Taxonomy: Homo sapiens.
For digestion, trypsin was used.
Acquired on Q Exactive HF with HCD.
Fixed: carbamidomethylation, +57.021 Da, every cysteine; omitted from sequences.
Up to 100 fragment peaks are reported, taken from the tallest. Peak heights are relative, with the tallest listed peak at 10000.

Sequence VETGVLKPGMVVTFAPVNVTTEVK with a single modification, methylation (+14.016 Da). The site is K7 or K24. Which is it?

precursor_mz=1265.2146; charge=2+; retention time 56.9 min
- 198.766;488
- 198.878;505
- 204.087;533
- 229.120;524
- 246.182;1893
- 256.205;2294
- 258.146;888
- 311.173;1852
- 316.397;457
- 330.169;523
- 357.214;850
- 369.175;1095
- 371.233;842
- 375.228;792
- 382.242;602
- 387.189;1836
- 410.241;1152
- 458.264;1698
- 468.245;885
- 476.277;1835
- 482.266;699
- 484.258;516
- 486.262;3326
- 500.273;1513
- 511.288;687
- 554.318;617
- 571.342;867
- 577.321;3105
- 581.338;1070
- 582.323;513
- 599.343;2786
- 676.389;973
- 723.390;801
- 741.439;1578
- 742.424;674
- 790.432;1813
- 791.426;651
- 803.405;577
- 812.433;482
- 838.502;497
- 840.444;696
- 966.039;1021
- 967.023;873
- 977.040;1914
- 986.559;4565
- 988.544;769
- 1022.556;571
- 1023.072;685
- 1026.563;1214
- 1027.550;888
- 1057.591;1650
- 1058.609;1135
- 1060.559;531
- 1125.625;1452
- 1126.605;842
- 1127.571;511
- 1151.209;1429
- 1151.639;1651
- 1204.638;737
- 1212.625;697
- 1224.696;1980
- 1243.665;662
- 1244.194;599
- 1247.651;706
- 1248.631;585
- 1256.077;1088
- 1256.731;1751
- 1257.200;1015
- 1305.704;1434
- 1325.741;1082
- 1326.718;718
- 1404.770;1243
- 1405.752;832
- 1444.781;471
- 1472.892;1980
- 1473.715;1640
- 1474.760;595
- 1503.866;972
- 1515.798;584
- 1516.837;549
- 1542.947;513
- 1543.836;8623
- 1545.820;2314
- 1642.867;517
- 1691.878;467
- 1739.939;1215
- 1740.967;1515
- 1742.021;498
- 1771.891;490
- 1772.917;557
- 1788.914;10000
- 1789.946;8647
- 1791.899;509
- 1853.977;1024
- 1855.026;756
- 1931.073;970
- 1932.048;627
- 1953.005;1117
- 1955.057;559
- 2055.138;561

Answer: K7 (VETGVLK(me)PGMVVTFAPVNVTTEVK). The signal assigned to y5 at 577.321, y9 at 986.559 and b15 at 1543.836 is compatible with K7 and not with K24.

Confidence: highly likely
Fragment matches:
- b2, 229.120
- y2, 246.182
- LK(me) internal, 256.205
- TGV internal, 258.146
- PVN internal, 311.173
- b3, 330.169
- y3-H2O, 357.214
- b4-H2O, 369.175
- TGVL internal, 371.233
- y3, 375.228
- b4, 387.189
- PVNV internal, 410.241
- y4-H2O, 458.264
- b5-H2O, 468.245
- y4, 476.277
- PGMVV internal, 484.258
- b5, 486.262
- PVNVT internal, 511.288
- y5, 577.321
- b6-H2O, 581.338
- b6, 599.343
- y6, 676.389
- b7, 741.439
- y7, 790.432
- b16-NH3 2+, 812.433
- b8, 838.502
- y18 2+, 966.039
- b19 2+, 977.040
- y9, 986.559
- b10, 1026.563
- y10, 1057.591
- b11, 1125.625
- y11, 1204.638
- b12, 1224.696
- y12, 1305.704
- b13, 1325.741
- y13, 1404.770
- y14, 1503.866
- b15, 1543.836
- y16, 1691.878
- y18, 1931.073